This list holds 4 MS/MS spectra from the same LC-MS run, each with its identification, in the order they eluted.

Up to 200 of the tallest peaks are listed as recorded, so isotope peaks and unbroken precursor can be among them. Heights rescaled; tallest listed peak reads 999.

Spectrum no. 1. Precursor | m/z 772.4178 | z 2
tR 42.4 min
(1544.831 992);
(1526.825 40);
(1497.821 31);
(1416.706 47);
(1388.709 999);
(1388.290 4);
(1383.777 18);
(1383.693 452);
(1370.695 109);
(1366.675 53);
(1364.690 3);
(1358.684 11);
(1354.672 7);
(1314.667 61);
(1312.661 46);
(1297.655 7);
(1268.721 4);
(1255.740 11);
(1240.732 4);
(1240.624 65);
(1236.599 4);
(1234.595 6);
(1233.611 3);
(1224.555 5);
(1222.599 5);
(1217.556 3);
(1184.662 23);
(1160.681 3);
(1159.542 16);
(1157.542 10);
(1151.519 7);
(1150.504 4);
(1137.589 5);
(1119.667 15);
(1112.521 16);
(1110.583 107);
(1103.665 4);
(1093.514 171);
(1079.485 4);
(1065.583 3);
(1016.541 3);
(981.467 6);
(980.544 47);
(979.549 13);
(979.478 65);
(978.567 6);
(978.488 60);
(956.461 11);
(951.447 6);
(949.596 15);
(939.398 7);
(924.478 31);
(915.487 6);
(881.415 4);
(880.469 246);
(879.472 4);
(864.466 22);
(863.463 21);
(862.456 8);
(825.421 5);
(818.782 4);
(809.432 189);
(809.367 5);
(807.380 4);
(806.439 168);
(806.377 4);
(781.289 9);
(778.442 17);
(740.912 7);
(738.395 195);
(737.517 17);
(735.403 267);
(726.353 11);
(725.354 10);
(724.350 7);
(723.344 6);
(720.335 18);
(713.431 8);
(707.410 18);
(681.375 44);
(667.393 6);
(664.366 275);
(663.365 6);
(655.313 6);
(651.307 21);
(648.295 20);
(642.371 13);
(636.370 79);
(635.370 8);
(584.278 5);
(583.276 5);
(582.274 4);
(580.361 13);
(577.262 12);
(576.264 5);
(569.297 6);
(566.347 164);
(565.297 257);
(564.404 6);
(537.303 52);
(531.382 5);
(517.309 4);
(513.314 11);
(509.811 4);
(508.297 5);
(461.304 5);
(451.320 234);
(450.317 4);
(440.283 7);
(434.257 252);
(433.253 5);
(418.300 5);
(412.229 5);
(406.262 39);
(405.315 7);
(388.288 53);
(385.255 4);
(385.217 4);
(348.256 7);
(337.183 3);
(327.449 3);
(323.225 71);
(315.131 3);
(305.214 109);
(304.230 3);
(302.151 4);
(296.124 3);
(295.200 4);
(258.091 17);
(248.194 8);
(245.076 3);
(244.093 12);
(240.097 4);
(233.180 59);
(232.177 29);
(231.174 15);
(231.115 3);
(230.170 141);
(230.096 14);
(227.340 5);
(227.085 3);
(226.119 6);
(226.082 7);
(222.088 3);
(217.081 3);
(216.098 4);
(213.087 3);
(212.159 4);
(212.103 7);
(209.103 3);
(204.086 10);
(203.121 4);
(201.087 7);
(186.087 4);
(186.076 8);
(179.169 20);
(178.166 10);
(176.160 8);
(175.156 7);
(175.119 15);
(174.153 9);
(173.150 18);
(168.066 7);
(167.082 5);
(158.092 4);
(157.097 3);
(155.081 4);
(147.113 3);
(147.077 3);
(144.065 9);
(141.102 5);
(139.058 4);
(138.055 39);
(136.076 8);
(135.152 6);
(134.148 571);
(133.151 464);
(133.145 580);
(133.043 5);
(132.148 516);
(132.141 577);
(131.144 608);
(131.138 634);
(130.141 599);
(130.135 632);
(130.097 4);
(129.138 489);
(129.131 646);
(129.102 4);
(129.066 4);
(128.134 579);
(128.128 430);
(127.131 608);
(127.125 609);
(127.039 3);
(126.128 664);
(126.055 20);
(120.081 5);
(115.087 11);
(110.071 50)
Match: (+304.21)-EMVAAGDN(+0.98)K(+304.21) (99%)
Peak assignments:
126.128 reporter
127.125 reporter
127.131 reporter
128.128 reporter
128.134 reporter
129.066 int. AG
129.131 reporter
129.138 reporter
130.135 reporter
130.141 reporter
131.138 reporter
131.144 reporter
132.141 reporter
132.148 reporter
133.145 reporter
133.151 reporter
134.148 reporter
135.152 reporter
203.121 int. MV-CO
231.115 int. MV
244.093 int. AGD
302.151 int. MVA
305.214 intact tag
315.131 int. AAGD
406.262 a1
434.257 b1
451.320 y1
537.303 a2
565.297 b2
566.347 y2
636.370 a3
663.365 y3-H2O
664.366 b3
681.375 y3
707.410 a4
735.403 b4
738.395 y4
778.442 a5
806.439 b5
809.432 y5
862.456 y6-H2O
863.463 b6
864.466 b6 isotope
880.469 y6
978.488 b7
1093.514 b8
1110.583 y8

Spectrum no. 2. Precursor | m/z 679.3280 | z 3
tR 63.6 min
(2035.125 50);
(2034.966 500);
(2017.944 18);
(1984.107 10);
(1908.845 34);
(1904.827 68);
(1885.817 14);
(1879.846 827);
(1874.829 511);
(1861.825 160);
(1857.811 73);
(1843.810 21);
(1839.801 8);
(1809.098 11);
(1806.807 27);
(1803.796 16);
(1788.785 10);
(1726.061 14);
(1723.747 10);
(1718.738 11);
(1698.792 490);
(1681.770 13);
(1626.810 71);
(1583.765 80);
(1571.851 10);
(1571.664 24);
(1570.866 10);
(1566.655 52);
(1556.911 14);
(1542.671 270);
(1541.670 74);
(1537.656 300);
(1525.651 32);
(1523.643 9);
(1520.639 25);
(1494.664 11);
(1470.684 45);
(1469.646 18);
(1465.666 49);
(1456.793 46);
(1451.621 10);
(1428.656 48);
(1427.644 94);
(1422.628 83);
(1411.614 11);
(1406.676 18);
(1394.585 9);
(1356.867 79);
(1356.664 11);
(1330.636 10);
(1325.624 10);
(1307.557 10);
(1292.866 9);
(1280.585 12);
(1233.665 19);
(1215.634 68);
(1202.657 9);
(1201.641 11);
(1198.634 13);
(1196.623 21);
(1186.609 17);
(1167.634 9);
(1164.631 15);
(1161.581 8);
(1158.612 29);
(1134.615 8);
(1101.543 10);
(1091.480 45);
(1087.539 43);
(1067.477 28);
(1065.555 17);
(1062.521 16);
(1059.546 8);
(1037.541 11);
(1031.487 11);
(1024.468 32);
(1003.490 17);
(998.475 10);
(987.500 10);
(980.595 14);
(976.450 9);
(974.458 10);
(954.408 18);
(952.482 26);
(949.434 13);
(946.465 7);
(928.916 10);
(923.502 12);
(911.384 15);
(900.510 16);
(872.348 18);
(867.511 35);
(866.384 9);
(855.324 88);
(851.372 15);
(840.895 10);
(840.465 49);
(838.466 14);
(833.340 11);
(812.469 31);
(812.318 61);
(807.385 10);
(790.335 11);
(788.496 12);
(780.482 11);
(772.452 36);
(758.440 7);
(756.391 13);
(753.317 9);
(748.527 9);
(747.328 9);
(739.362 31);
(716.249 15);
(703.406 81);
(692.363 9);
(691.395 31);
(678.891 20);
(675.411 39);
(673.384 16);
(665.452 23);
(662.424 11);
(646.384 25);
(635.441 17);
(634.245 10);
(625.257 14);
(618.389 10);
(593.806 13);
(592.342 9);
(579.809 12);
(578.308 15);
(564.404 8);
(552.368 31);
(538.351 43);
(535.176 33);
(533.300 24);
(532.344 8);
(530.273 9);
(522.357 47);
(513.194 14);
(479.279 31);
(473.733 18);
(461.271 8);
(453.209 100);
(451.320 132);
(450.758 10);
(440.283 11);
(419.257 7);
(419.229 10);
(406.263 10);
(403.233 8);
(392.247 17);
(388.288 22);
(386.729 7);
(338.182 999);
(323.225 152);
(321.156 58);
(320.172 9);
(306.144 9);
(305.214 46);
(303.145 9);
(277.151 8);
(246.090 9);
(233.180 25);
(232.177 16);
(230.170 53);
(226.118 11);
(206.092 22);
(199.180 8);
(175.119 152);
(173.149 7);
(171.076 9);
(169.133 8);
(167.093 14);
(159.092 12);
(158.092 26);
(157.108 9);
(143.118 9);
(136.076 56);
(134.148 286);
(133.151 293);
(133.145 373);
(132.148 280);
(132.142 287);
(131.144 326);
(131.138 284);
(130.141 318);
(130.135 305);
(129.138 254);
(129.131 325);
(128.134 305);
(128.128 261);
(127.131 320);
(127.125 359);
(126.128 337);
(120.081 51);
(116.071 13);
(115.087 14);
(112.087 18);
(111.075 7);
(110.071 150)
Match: (+304.21)-SSEMNVLVPQGDDYR + a sodium ion in place of a proton (+21.982 Da) (site open) (90%)
Peak assignments:
112.087 Imm-R-NH3
126.128 reporter
127.125 reporter
127.131 reporter
128.128 reporter
128.134 reporter
129.131 reporter
129.138 reporter
130.135 reporter
130.141 reporter
131.138 reporter
131.144 reporter
132.142 reporter
132.148 reporter
133.145 reporter
133.151 reporter
134.148 reporter
136.076 Imm-Y
157.108 y1-H2O
158.092 y1-NH3
175.119 y1
305.214 intact tag
320.172 y2-H2O
321.156 y2-NH3
338.182 y2
392.247 b1
453.209 y3
461.271 b2-H2O
479.279 b2
513.194 int. PQGDD
625.257 y5
753.317 y6
833.340 y7-NH3
946.465 a6
949.434 y8
974.458 b6
1059.546 a7
1062.521 y9
1087.539 b7
1158.612 a8
1161.581 y10
1186.609 b8
1406.676 y12
1583.765 b12
1681.770 b13-NH3
1698.792 b13

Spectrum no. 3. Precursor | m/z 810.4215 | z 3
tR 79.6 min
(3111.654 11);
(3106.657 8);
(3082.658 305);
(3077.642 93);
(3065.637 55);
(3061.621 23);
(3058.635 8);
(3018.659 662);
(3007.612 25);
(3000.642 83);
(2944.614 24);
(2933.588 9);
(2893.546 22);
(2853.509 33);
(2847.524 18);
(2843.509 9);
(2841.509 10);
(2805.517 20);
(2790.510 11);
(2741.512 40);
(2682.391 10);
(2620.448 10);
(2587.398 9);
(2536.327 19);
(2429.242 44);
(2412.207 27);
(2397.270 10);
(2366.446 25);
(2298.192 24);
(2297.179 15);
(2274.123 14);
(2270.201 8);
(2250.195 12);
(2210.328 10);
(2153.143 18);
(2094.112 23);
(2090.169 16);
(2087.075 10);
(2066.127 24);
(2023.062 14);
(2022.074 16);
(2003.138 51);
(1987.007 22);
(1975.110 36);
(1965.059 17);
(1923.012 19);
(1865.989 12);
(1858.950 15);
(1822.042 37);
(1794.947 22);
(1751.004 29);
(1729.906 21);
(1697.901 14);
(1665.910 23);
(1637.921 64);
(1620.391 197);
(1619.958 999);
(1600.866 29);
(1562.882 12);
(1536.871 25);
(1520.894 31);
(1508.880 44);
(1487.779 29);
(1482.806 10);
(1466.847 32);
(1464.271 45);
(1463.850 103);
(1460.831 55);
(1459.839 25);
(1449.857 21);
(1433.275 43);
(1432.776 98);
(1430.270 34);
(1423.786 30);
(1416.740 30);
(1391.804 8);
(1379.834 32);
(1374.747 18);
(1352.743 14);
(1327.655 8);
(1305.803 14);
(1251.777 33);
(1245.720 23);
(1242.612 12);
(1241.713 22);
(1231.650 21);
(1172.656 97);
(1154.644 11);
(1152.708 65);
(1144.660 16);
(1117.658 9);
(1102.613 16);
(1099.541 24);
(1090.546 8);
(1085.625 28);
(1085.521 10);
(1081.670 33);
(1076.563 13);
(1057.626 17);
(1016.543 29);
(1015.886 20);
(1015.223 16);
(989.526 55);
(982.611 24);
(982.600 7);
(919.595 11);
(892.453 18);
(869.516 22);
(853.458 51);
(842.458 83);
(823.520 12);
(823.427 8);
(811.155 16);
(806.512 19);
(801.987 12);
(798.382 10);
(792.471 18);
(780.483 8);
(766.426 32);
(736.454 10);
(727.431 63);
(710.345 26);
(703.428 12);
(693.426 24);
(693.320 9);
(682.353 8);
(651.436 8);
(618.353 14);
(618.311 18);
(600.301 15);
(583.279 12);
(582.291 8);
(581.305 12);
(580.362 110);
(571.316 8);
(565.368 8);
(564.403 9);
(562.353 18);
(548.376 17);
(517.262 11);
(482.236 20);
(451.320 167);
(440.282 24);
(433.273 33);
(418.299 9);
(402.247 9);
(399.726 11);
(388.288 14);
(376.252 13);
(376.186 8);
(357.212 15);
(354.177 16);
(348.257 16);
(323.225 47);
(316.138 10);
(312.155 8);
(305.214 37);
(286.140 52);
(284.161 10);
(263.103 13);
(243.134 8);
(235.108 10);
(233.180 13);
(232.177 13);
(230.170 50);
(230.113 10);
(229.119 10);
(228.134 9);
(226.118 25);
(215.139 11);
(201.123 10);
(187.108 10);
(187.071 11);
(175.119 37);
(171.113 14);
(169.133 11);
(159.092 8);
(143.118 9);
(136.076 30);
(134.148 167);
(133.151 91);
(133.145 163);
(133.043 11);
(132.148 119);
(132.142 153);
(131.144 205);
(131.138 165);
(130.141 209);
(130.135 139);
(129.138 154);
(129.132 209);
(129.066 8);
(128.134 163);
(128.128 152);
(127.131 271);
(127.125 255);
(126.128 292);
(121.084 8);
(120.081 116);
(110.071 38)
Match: LSTSQTPQQQVELFDFEK(+304.21) (90%)
Peak assignments:
120.081 Imm-F
121.084 Imm-F isotope
126.128 reporter
127.125 reporter
127.131 reporter
128.128 reporter
128.134 reporter
129.132 reporter
129.138 reporter
130.135 reporter
130.141 reporter
131.138 reporter
131.144 reporter
132.142 reporter
132.148 reporter
133.145 reporter
133.151 reporter
134.148 reporter
201.123 b2
284.161 b3-H2O
305.214 intact tag
451.320 y1
517.262 b5
562.353 y2-H2O
580.362 y2
600.301 b6-H2O
618.311 b6
727.431 y3
842.458 y4
989.526 y5
1099.541 b10
1102.613 y6
1231.650 y7
1327.655 b12
2429.242 parent

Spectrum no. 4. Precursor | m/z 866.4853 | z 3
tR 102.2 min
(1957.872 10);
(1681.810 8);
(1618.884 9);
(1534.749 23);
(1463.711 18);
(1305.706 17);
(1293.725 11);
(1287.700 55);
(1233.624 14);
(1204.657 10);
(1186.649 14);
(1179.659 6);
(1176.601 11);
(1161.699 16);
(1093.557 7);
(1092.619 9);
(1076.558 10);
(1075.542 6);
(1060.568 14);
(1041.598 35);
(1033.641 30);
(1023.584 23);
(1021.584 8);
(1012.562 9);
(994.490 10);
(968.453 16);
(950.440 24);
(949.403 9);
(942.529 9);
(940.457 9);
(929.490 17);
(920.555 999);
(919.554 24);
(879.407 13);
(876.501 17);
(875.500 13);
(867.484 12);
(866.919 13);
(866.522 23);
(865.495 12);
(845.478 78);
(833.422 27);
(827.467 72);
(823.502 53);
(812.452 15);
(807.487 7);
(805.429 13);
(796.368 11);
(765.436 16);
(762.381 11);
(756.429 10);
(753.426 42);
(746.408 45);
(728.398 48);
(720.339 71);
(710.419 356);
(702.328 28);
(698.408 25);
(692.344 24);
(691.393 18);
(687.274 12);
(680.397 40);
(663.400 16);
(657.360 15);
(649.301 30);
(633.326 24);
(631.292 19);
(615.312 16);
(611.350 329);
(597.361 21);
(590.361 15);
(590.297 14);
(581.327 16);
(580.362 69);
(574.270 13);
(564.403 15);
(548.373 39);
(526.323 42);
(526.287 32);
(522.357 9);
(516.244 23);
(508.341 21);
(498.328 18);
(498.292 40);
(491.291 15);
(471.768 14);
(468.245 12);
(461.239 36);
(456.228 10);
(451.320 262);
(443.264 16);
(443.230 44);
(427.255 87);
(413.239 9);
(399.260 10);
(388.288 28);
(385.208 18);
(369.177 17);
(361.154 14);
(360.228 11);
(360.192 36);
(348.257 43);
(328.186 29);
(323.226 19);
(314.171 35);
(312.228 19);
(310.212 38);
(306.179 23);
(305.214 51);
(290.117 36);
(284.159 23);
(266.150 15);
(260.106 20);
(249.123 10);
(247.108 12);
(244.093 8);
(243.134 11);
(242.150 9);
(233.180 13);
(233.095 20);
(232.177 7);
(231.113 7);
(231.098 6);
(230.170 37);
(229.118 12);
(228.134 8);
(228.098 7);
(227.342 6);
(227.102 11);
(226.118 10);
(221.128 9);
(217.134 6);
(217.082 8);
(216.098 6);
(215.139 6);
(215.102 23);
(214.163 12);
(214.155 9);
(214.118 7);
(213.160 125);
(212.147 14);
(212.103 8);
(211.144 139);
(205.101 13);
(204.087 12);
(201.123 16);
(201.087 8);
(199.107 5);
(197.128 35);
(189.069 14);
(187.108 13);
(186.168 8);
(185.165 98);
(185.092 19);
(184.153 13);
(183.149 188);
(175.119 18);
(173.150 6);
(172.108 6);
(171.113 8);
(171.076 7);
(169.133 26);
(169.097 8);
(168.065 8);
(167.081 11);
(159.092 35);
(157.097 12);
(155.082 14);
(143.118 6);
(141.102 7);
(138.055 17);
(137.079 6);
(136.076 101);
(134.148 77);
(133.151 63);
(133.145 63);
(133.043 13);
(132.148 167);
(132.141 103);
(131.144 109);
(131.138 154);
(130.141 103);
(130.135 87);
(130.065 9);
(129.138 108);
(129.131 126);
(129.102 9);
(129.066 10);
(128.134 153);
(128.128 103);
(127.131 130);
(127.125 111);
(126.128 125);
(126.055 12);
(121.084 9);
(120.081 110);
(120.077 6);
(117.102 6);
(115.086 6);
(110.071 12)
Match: VLVDVATFPVYTMGAIPIVC(+57.02)K(+304.21) (99%)
Peak assignments:
120.081 Imm-F
121.084 Imm-F isotope
126.128 reporter
127.125 reporter
127.131 reporter
128.128 reporter
128.134 reporter
129.066 int. GA
129.131 reporter
129.138 reporter
130.135 reporter
130.141 reporter
131.138 reporter
131.144 reporter
132.141 reporter
132.148 reporter
133.043 Imm-C(cam)
133.145 reporter
133.151 reporter
134.148 reporter
136.076 Imm-Y
137.079 Imm-Y isotope
143.118 int. VA-CO
169.133 int. PV-CO
171.113 int. VA
183.149 int. IP-CO
184.153 int. IP-CO isotope
185.165 a2
186.168 a2 isotope
187.108 int. VD-CO
189.069 int. MG
197.128 int. PV
205.101 int. TM-CO
211.144 int. IP
212.147 int. IP isotope
213.160 b2
214.163 b2 isotope
215.102 int. VD
221.128 int. TF-CO
231.113 int. TF-H2O
233.095 int. TM
242.150 int. GAI
249.123 int. TF
260.106 int. VC(+57.02)
290.117 int. TMG
305.214 intact tag
306.179 y2²⁺
310.212 int. PIV
312.228 b3
314.171 int. VDV
328.186 int. LVD
360.192 int. PVY
361.154 int. TMGA
385.208 int. VDVA
399.260 a4
427.255 b4
451.320 y1
461.239 int. PVYT
498.328 a5
526.323 b5
597.361 b6
611.350 y2
649.301 int. PVYTMG
680.397 b7-H2O
698.408 b7
710.419 y3
823.502 y4
827.467 b8-H2O
845.478 b8
920.555 y5
942.529 b9
1023.584 b10-H2O
1033.641 y6
1041.598 b10
1161.699 y8
1186.649 b11-H2O
1204.657 b11
1287.700 b12-H2O
1305.706 b12

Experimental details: This one is from Rattus norvegicus. Experimental condition: material: hippocampus; time: young adult (8 weeks old at start); tmt mix: ethanol gavage and water gavage rats; fraction: 17. Enzyme: trypsin. These spectra were measured on Q Exactive HF.